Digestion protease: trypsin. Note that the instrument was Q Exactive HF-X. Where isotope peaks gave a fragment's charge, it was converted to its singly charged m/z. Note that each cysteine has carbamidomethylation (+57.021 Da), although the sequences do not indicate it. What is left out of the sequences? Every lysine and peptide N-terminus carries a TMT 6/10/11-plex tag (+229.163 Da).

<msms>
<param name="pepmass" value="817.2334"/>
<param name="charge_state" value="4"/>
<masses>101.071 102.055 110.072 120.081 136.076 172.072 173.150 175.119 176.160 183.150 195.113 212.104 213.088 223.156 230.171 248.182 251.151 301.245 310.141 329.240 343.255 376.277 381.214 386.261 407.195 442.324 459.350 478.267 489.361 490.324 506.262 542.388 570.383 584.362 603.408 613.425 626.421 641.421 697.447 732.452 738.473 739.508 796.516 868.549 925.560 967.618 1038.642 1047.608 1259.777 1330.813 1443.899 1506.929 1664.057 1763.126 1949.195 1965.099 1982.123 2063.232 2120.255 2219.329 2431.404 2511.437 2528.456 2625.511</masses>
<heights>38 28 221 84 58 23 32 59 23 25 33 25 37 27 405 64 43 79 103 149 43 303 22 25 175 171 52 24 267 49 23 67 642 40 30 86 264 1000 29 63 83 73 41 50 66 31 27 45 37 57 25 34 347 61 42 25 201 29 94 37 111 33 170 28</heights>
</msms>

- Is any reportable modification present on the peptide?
  No.

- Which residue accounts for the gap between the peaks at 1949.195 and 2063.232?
  They sit 114.037 apart, and that matches asparagine (N) (residue mass 114.043).

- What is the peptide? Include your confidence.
  VLQAPPPDVGNGEVPKELVELHLK, confident, 99%

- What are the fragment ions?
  {"Q immonium": 101.07, "E immonium": 102.06, "H immonium": 110.07, "int(GN)": 172.07, "int(PP)": 195.11, "int(PD)": 213.09, "int(LH-CO)": 223.16, "intact tag": 230.17, "int(LH)": 251.15, "a1": 301.25, "int(PPD)": 310.14, "b1": 329.24, "y1": 376.28, "int(PPPD)": 407.20, "b2": 442.32, "y2": 489.36, "int(PPPDV)": 506.26, "a3": 542.39, "b3": 570.38, "int(PKE)": 584.36, "a4": 613.43, "y3": 626.42, "b4": 641.42, "int(PKEL)": 697.45, "b5": 738.47, "y4": 739.51, "int(PKELV)": 796.52, "y5": 868.55, "int(PKELVE)": 925.56, "y6": 967.62, "b8": 1047.61, "y10": 1664.06, "y11": 1763.13, "y13": 1949.20, "y14": 2063.23, "y15": 2120.26, "y16": 2219.33, "y18": 2431.40, "y19-NH3": 2511.44, "y19": 2528.46, "y20": 2625.51}

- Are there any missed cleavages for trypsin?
  Cleavage did not occur after K16; the total is 1.

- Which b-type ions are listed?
  b1, b2, b3, b4, b5 and b8.

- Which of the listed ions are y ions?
  y1, y2, y3, y4, y5, y6, y10, y11, y13, y14, y15, y16, y18, y19 and y20.

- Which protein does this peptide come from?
  Remodeling and spacing factor 1 (RSF1, Q96T23), residues 50 to 73.